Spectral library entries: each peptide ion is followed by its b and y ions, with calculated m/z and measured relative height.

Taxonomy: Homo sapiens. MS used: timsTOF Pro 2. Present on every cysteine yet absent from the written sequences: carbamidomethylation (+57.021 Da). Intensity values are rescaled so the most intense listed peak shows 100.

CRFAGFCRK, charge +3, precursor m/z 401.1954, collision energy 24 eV
521.274 100 [y8++]
334.171 94 [y5++]
592.266 94 [b5+]
464.207 87 [b3+]
610.313 81 [y4+]
535.245 80 [b4+]
463.245 79 [y3+]
738.372 77 [y6+]
667.334 67 [y5+]
739.334 24 [b6+]

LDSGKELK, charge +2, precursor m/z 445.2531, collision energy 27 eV
776.415 100 [y7+]
661.388 69 [y6+]
743.393 36 [b7+]
389.239 36 [y3+]
574.356 34 [y5+]
630.309 20 [b6+]

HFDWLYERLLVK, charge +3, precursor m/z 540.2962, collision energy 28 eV
736.888 100 [b11++]
574.270 99 [b8++]
285.135 75 [b2+]
687.354 67 [b10++]
741.411 66 [y11++]
667.877 60 [y10++]
630.812 57 [b9++]
400.162 56 [b3+]
757.493 48 [y6+]
586.241 46 [b4+]
699.325 33 [b5+]
862.388 33 [b6+]
920.556 29 [y7+]

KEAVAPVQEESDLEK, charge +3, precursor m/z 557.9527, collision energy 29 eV
499.287 100 [b5+]
695.409 62 [b7+]
849.384 55 [y7+]
591.298 44 [y5+]
977.442 39 [y8+]
720.341 38 [y6+]
489.225 32 [y8++]
298.674 31 [b6++]
389.239 23 [y3+]
348.208 23 [b7++]
596.340 19 [b6+]
587.285 19 [y10++]
622.804 19 [y11++]
258.145 18 [b2+]
329.182 18 [b3+]
425.195 17 [y7++]
428.250 16 [b4+]
823.467 13 [b8+]
276.155 10 [y2+]
1173.563 10 [y10+]
504.266 8 [y4+]
952.510 7 [b9+]
1076.511 3 [y9+]

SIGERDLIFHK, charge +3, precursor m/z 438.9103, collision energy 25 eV
557.804 100 [y9++]
614.346 30 [y10++]
529.293 29 [y8++]
543.289 26 [b5+]
544.324 23 [y4+]
272.148 22 [b5++]
771.400 21 [b7+]
431.240 19 [y3+]
284.172 14 [y2+]
658.315 10 [b6+]

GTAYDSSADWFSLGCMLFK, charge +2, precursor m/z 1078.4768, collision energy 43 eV
753.305 100 [b8+]
1102.542 95 [y9+]
595.236 92 [b6+]
407.265 90 [y3+]
868.442 85 [y7+]
538.306 71 [y4+]
1474.686 71 [y12+]
755.358 67 [y6+]
1201.480 64 [b11+]
294.181 63 [y2+]
698.336 59 [y5+]
1561.718 52 [y13+]
868.332 50 [b9+]
1054.411 48 [b10+]
1401.596 47 [b13+]
508.204 38 [b5+]
955.474 38 [y8+]
1288.622 35 [y10+]
1403.649 34 [y11+]
1648.750 10 [y14+]
682.268 9 [b7+]

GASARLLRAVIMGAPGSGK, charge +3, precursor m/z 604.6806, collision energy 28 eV
413.256 100 [b8++]
685.403 98 [y14++]
732.927 91 [b15++]
842.488 87 [y17++]
554.851 82 [b11++]
443.236 74 [b5+]
684.401 69 [b14++]
628.861 66 [y13++]
833.464 66 [b18++]
445.241 60 [y5+]
620.371 54 [b12++]
669.404 50 [b7+]
804.954 43 [b17++]
916.492 43 [y10+]

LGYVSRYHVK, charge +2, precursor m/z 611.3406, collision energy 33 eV
976.500 100 [b8+]
246.181 78 [y2+]
383.240 75 [y3+]
702.405 54 [y5+]
334.176 48 [b3+]
1108.590 44 [y9+]
888.505 42 [y7+]
1075.568 40 [b9+]
520.277 39 [b5+]
676.378 39 [b6+]
789.437 38 [y6+]
839.441 30 [b7+]

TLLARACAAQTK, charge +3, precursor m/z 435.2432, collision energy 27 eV
545.295 100 [y10++]
488.753 41 [y9++]
601.837 27 [y11++]
376.219 26 [y3+]
328.223 24 [b3+]
928.503 21 [b9+]
215.139 19 [b2+]
447.256 18 [y4+]
579.308 18 [b11++]
749.361 17 [y7+]
678.324 14 [y6+]
248.160 13 [y2+]
1056.562 13 [b10+]
857.466 2 [b8+]

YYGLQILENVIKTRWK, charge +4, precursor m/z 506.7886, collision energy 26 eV
643.883 100 [y10++]
587.341 86 [y9++]
465.798 83 [y7++]
764.454 76 [y12++]
930.588 66 [y7+]
849.507 60 [y14++]
625.298 59 [b5+]
384.155 57 [b3+]
333.192 55 [y2+]
831.520 55 [y6+]
700.425 53 [y11++]
327.134 49 [b2+]
497.239 47 [b4+]
590.341 37 [y4+]
718.436 32 [y5+]

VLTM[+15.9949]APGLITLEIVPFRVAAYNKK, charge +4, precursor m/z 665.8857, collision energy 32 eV
875.007 100 [y15++]
548.817 89 [y9++]
703.419 87 [y12++]
824.483 85 [y14++]
597.343 80 [y10++]
931.549 79 [y16++]
799.438 78 [b8+]
912.522 72 [b9+]
532.280 58 [b5+]
1193.679 56 [y10+]
686.354 55 [b7+]
767.941 55 [y13++]
1193.664 55 [b22++]
646.877 53 [y11++]
1013.570 51 [b10+]
793.457 50 [y7+]
1065.128 48 [y19++]
461.243 38 [b4+]
213.160 28 [b2+]
1255.697 26 [b12+]
949.558 14 [y8+]

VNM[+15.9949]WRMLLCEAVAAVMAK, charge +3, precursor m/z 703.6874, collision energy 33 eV
831.402 100 [b14++]
417.691 73 [b6++]
948.472 71 [y16++]
1005.493 68 [y17++]
675.312 65 [b10++]
474.233 64 [b7++]
834.375 64 [b6+]
590.333 63 [y6+]
525.260 56 [y10++]
689.401 56 [y7+]
448.259 54 [y4+]
874.954 51 [y15++]
361.154 50 [b3+]
946.456 49 [b16++]
760.439 48 [y8+]
1060.543 44 [b8+]
349.190 43 [y3+]
1420.653 37 [b11+]
1349.616 25 [b10+]
947.459 16 [b7+]
889.481 12 [y9+]